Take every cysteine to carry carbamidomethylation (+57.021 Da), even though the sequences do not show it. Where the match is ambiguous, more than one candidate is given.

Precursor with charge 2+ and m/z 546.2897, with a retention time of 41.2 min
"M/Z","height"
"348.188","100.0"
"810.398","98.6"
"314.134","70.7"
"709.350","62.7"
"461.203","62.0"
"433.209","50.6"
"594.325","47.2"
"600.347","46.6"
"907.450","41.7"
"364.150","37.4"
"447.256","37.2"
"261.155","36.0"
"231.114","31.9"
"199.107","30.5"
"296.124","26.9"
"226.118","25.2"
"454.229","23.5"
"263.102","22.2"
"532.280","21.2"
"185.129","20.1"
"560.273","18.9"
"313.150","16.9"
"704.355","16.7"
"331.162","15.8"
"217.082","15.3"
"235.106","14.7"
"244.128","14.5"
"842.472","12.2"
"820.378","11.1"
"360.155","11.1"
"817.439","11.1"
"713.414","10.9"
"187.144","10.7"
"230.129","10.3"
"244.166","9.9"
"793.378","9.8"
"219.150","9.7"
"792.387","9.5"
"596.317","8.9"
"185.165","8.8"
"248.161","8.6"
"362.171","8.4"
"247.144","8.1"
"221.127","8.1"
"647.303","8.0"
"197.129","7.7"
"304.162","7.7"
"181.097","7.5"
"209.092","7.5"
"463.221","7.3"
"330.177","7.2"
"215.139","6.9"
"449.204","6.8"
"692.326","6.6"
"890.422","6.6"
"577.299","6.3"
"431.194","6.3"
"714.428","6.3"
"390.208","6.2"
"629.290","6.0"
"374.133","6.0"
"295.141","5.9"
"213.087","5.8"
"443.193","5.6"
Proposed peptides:
1) ALPTDFVSNK (prob. 99%)
Molecular formula: C49H78N12O16; Calculated monoisotopic mass: 1090.5659 Da; Mass error: -0.9 ppm; Explained intensity: 69%; Cleavages seen: 7 of 9; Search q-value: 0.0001; Order not shown by the fragments: A1-L2, N9-K10
Ions assigned:
261.155	y2+ +NK
348.188	y3+ +S
447.256	y4+ +V
594.325	y5+ +F
709.350	y6+ +D
810.398	y7+ +T
907.450	y8+ +P
454.229	y8++
185.129	b2+ +AL
244.128	y2-NH3+
330.177	y3-H2O+
331.162	y3-NH3+
577.299	y5-NH3+
692.326	y6-NH3+
792.387	y7-H2O+
793.378	y7-NH3+
890.422	y8-NH3+
181.097	internal PT-H2O
199.107	internal PT
217.082	internal TD
219.150	internal FV-CO
235.106	internal DF-CO
247.144	internal FV
263.102	internal DF
296.124	internal PTD-H2O
314.134	internal PTD
362.171	internal DFV
364.150	internal TDF
449.204	internal DFVS
461.203	internal PTDF
463.221	internal TDFV
560.273	internal PTDFV
647.303	internal PTDFVS

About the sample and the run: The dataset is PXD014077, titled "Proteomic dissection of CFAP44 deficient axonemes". Sample source (organism): Leishmania mexicana MHOM/GT/2001/U1103. Sample details: strain: MHOM/GT/2001/U1103 Cas9 T7; material: flagellar skeletons (axonemes) of promastigotes; genotype: parental (Cas9 T7); extract: detergent- and salt-insoluble flagellar skeleton fraction. Protein cleavage by trypsin. MS2 spectra: HCD, acquired on Q Exactive.